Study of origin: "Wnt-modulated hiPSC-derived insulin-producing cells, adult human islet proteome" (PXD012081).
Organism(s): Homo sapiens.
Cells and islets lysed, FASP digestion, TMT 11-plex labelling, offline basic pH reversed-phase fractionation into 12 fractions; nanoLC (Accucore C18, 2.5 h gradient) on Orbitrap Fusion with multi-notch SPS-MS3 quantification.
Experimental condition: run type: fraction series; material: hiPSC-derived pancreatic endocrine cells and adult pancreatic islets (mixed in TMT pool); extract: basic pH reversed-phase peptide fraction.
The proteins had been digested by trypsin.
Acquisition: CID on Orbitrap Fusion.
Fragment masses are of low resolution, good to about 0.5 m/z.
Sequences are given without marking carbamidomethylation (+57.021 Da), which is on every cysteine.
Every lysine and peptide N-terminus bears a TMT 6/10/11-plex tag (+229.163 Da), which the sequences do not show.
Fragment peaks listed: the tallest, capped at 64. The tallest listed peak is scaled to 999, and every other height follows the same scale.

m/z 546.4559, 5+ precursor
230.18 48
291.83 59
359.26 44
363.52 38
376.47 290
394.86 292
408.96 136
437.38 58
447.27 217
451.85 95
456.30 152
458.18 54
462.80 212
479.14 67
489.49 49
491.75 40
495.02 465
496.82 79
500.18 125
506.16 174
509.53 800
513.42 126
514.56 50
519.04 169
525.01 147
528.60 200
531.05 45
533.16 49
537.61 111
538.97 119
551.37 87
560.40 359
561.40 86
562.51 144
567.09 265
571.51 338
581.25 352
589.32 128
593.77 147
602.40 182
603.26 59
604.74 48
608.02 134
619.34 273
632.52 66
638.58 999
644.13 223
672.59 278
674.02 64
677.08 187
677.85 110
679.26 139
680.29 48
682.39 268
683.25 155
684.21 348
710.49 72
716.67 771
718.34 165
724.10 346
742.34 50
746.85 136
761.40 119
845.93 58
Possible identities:
1. ECCHGDLLECADDRADLAK and a sodium ion in place of a proton (+21.982 Da), position not fixed by the fragments - 0.90
Observed mass: 2727.243 Da
Annotated peaks:
638.58  y15(3+)
509.53  y7(2+)
495.02  b6(2+)
560.40  y3
581.25  y13(3+)
684.21  y16(3+)
682.39  y10(2+)
567.09  y8(2+)
447.27  y2
602.40  y9(2+)
519.04  b2
679.26  b3
408.96  b4(2+)
608.02  b8(2+)
451.85  y6(2+)
551.37  b7(2+)
561.40  y3+i
437.38  b5(2+)
680.29  b3+i